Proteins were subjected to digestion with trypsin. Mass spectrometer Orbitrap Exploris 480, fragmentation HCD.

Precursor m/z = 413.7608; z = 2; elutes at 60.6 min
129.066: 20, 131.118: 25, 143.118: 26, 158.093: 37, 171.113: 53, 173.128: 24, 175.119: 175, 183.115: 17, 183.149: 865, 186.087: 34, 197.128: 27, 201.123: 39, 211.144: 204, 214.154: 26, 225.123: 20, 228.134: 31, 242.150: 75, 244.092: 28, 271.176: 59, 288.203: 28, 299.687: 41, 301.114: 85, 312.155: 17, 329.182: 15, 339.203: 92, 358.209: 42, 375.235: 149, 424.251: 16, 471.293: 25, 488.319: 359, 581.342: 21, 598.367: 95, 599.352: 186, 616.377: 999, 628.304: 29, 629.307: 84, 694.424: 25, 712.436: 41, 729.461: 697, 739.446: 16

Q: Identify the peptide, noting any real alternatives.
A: PLQLSLR - 99%

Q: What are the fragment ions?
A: 158.093: y1-NH3+, 173.128: internal LS-CO, 175.119: y1+, 183.115: internal LS-H2O, 183.149: a2+, 201.123: internal LS, 211.144: b2+, 214.154: internal LQ-CO, 242.150: internal LQ, 271.176: y2-NH3+, 288.203: y2+, 299.687: y5-H2O++, 329.182: internal QLS, 339.203: b3+, 358.209: y3-NH3+, 375.235: y3+, 471.293: y4-NH3+, 488.319: y4+, 598.367: y5-H2O+, 599.352: y5-NH3+, 616.377: y5+, 712.436: y6-NH3+, 729.461: y6+

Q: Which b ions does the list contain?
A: b2 and b3.

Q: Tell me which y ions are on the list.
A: y1, y2, y3, y4, y5 and y6.